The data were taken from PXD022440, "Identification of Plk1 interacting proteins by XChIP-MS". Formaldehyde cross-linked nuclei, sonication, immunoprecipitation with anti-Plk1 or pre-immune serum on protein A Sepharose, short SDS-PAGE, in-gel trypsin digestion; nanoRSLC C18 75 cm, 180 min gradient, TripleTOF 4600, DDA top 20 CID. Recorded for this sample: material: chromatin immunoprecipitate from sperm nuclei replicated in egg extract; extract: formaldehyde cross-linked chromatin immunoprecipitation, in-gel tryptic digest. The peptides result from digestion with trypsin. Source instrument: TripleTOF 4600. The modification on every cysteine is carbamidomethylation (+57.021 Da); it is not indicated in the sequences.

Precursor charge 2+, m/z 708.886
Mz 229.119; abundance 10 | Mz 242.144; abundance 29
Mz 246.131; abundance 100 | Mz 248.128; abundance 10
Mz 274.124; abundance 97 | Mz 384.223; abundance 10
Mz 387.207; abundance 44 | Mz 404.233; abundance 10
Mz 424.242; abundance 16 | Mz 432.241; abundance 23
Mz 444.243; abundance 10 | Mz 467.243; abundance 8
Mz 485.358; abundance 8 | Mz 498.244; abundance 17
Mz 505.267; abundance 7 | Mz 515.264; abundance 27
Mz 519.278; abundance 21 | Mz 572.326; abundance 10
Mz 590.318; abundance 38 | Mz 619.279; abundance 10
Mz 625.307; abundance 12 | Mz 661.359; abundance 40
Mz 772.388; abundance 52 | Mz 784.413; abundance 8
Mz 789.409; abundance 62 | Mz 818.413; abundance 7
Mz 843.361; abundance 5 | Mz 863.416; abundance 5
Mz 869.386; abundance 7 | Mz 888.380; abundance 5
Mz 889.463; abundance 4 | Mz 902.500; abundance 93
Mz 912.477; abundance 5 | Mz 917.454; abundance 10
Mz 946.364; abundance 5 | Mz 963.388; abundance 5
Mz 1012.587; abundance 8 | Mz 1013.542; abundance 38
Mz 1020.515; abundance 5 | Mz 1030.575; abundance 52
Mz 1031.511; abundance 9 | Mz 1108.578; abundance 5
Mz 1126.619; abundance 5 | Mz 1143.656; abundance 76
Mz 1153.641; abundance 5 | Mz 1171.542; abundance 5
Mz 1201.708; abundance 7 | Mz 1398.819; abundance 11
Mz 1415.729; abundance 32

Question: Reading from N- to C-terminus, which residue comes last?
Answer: K, lysine.

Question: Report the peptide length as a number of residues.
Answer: Residue count: 13.

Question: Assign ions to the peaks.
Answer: y4 432.241 | y5 519.278 | y6 590.318 | y7 661.359 | y8 789.409 | y9 902.500 | y10 1030.575 | y11 1143.656 | y11++ 572.326 | b2 274.124 | b3 387.207 | b4 515.264 | y8-NH3 772.388 | y10-NH3 1013.542 | y11-NH3 1126.619 | b4-NH3 498.244 | a2 246.131 | internal-EV 229.119

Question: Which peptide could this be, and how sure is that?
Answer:
#1 CLLQIQAASGEVK 0.99

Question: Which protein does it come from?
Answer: Mitochondrial carnitine/acylcarnitine carrier protein (slc25a20.L, Q7ZTP9), residues 136 to 148.

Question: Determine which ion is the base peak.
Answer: The peak at m/z 246.131 is a2: the first 2 residues (CL), charge 1+, minus CO.

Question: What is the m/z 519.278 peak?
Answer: The peak at m/z 519.278 is y5: the last 5 residues (SGEVK), charge 1+.